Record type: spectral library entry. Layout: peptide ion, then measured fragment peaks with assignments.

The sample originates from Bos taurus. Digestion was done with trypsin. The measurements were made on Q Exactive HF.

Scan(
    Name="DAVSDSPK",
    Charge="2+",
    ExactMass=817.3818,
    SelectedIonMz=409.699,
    mz=np.array([632.325, 591.289, 576.308, 559.283, 533.255, 505.272, 488.245, 446.221, 402.283, 400.712, 400.229, 377.214, 351.174, 331.197, 313.186, 303.213, 296.161, 280.146, 279.653, 276.164, 271.139, 253.140, 244.166, 244.135, 243.134, 240.136, 226.155, 225.123, 218.149, 215.139, 212.969, 211.107, 201.123, 200.103, 197.128, 187.071, 183.076, 175.119, 171.112, 169.060, 159.076, 157.134, 147.113, 143.118, 141.066, 130.086, 129.102, 129.066, 128.072, 117.103, 112.087, 110.072, 102.055, 101.071, 89.071, 88.040, 87.057, 86.097, 84.081, 84.045, 74.061, 72.081, 70.066, 60.056]),
    intensity=np.array([208, 105, 420, 49, 398, 217, 138, 41, 54, 96, 273, 425, 64, 87, 42, 49, 47, 81, 42, 118, 43, 50, 234, 95, 82, 64, 56, 91, 43, 326, 94, 42, 46, 120, 310, 346, 56, 245, 64, 61, 598, 40, 242, 95, 112, 94, 278, 56, 41, 81, 42, 70, 139, 127, 66, 83, 51, 505, 215, 130, 79, 999, 114, 76]),
    ann=["y(6)", "", "", "", "y(5)", "", "", "y(4)", "", "", "", "", "", "y(3)", "y(3)-H2O", "", "", "", "", "", "", "", "y(2)", "", "", "", "y(2)-H2O", "", "", "", "", "", "", "", "", "b(2)", "", "", "", "b(2)-H2O", "a(2)", "", "y(1)", "", "", "y(1)-NH3", "y(1)-H2O", "", "", "", "", "", "", "", "", "a(1)", "", "", "Imm-K-NH3", "", "", "Imm-V", "Imm-P", ""]
)
Confidence in the match: 99%

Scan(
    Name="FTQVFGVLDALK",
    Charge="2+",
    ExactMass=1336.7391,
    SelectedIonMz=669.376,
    mz=np.array([1089.629, 1073.619, 961.570, 863.492, 862.503, 772.400, 715.439, 693.387, 559.345, 536.307, 456.246, 446.261, 415.189, 377.182, 359.171, 331.234, 313.145, 260.198, 249.122, 243.323, 240.098, 231.113, 230.113, 228.134, 221.129, 212.968, 210.120, 208.938, 205.085, 200.139, 183.113, 182.128, 176.107, 175.118, 167.082, 163.570, 159.092, 155.081, 147.113, 140.458, 136.076, 130.086, 129.102, 120.895, 120.081, 110.071, 103.054, 102.055, 101.071, 92.584]),
    intensity=np.array([90, 119, 326, 375, 527, 73, 367, 75, 240, 86, 85, 139, 81, 174, 274, 111, 76, 99, 83, 70, 85, 222, 129, 135, 288, 218, 88, 64, 66, 125, 110, 83, 171, 90, 74, 71, 172, 87, 236, 72, 132, 177, 355, 72, 999, 165, 82, 103, 575, 71]),
    ann=["y(10)", "", "y(9)", "", "y(8)", "", "y(7)", "", "y(5)", "", "", "y(4)", "", "b(3)", "b(3)-H2O", "y(3)", "", "y(2)", "b(2)", "", "", "b(2)-H2O", "int TQ", "int QV", "a(2)", "", "", "", "", "int QV-CO", "", "", "", "", "", "", "", "", "y(1)", "", "", "y(1)-NH3", "y(1)-H2O", "", "Imm-F", "", "", "", "Imm-Q", ""]
)
Confidence in the match: 99%

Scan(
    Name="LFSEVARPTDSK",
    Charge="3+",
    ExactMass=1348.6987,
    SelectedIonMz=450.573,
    mz=np.array([1071.519, 1003.493, 873.465, 856.421, 774.412, 618.813, 545.277, 432.198, 303.560, 261.160, 244.814, 239.113, 234.144, 233.165, 223.108, 217.081, 216.136, 215.138, 189.086, 147.112, 136.076, 129.102, 120.081]),
    intensity=np.array([131, 227, 114, 487, 150, 280, 536, 231, 154, 151, 102, 117, 859, 725, 188, 165, 178, 103, 146, 274, 212, 400, 999]),
    ann=["", "", "y(8)", "", "y(7)", "y(11)^2", "y(10)^2", "", "", "b(2)", "", "", "y(2)", "a(2)", "", "int SE", "y(2)-H2O", "", "int SE-CO", "y(1)", "", "y(1)-H2O", "Imm-F"]
)
Confidence in the match: 99%

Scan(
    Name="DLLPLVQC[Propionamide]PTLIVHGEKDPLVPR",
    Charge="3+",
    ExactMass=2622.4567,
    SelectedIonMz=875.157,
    mz=np.array([1702.881, 1701.911, 1671.948, 1670.973, 1491.753, 1416.667, 1375.668, 1361.688, 1360.755, 1359.775, 1325.625, 1269.608, 1264.631, 1247.675, 1246.697, 1147.616, 1143.117, 1141.644, 1136.589, 1135.665, 1106.550, 1093.102, 1090.579, 1036.569, 1010.557, 989.505, 987.033, 978.523, 978.026, 943.480, 923.504, 923.006, 851.443, 835.983, 799.118, 761.426, 756.411, 755.756, 701.351, 696.405, 612.316, 588.276, 581.484, 581.376, 574.311, 439.260, 438.270, 342.201, 325.187, 316.166, 310.212, 303.112, 297.187, 283.144, 272.172, 255.146, 235.107, 229.118, 228.134, 226.119, 211.144, 201.123, 197.128, 183.149]),
    intensity=np.array([115, 117, 86, 102, 45, 54, 60, 39, 58, 60, 55, 74, 60, 59, 102, 174, 92, 390, 43, 39, 113, 78, 47, 317, 140, 115, 224, 256, 56, 78, 360, 259, 71, 266, 57, 489, 40, 41, 46, 42, 79, 45, 40, 999, 62, 62, 90, 110, 60, 65, 177, 67, 42, 41, 160, 38, 37, 585, 53, 73, 340, 399, 45, 279]),
    ann=["", "", "", "y(15)", "", "", "", "", "b(12)-NH3", "y(12)", "", "", "", "b(11)-NH3", "y(11)", "y(10)", "", "y(20)^2", "", "", "", "y(19)^2", "", "y(18)^2", "y(9)", "", "y(17)^2", "y(17)-NH3^2", "y(17)-H2O^2", "", "y(16)^2 13C", "y(16)^2", "", "b(15)^2", "y(21)^3", "y(20)^3", "", "", "", "y(6)", "int PLVQC[Propionamide]", "", "", "y(5)", "y(10)^2", "b(4)", "int PLVQ", "b(3)", "", "", "int PLV", "int QC[Propionamide]", "", "", "y(2)", "y(2)-NH3", "", "b(2)", "int VQ", "", "int LP", "a(2)", "int VP", "int LP-CO"]
)
Confidence in the match: 99%

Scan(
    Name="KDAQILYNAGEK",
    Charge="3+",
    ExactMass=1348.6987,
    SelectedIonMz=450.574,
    mz=np.array([794.409, 700.407, 681.319, 669.390, 664.297, 556.309, 548.235, 539.283, 535.215, 528.315, 522.273, 521.276, 518.257, 511.291, 501.234, 443.220, 432.691, 426.198, 419.189, 408.186, 406.185, 404.214, 381.176, 357.213, 355.163, 353.183, 349.153, 333.176, 332.193, 329.644, 315.131, 313.188, 303.568, 278.114, 258.145, 249.159, 246.183, 244.130, 242.605, 226.037, 225.122, 224.041, 212.963, 201.088, 200.104, 199.181, 197.164, 197.129, 195.114, 185.129, 175.120, 173.092, 172.110, 162.055, 158.093, 147.113, 136.076, 130.087, 129.103, 120.081, 116.071, 110.072, 102.056, 101.071]),
    intensity=np.array([213, 153, 963, 149, 58, 781, 66, 159, 54, 172, 56, 60, 325, 51, 78, 304, 58, 184, 63, 99, 57, 283, 70, 173, 60, 60, 51, 241, 59, 65, 75, 70, 52, 135, 67, 58, 53, 138, 49, 429, 60, 999, 159, 107, 64, 53, 62, 111, 58, 51, 155, 82, 51, 49, 55, 287, 639, 140, 270, 130, 49, 77, 88, 115]),
    ann=["y(7)", "", "y(6)", "b(6)", "y(6)-NH3", "b(5)", "", "b(5)-NH3", "", "a(5)", "", "", "y(5)", "", "y(5)-NH3", "b(4)", "", "b(4)-NH3", "", "", "", "y(4)", "", "", "", "", "int YNA", "y(3)", "", "", "int DAQ", "int AQI", "", "int YN", "y(2)-H2O", "", "", "b(2)", "", "", "", "", "", "", "int AQ", "", "", "", "", "", "", "", "", "", "", "y(1)", "Imm-Y", "y(1)-NH3", "y(1)-H2O", "", "", "", "Imm-E", "Imm-Q"]
)
Confidence in the match: 99%